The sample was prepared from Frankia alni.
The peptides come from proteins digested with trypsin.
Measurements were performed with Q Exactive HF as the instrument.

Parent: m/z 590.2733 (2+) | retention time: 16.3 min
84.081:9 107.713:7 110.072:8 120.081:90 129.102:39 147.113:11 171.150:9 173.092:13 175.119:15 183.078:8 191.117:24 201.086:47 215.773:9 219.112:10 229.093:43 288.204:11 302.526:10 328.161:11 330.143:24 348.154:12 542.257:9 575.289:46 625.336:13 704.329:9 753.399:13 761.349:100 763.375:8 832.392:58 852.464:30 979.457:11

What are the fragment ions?
761.349 is y7, 120.081 is imm. F, 832.392 is y8, 201.086 is b2, 575.289 is y5, 330.143 is b3-H2O, 191.117 is AF-CO internal, 175.119 is y1, 173.092 is a2, 348.154 is b3, 979.457 is y9, 219.112 is AF internal, 704.329 is y6, 183.078 is b2-H2O

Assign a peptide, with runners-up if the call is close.
EAFAGESQANR
Certainty: 99%
Other candidates: none
Likely also present: NNVVQHAELR/2 at m/z 590.31, with 229.093 is b2, 288.204 is y2, 328.161 is b3, 625.336 is y5, 753.399 is y6, 852.464 is y7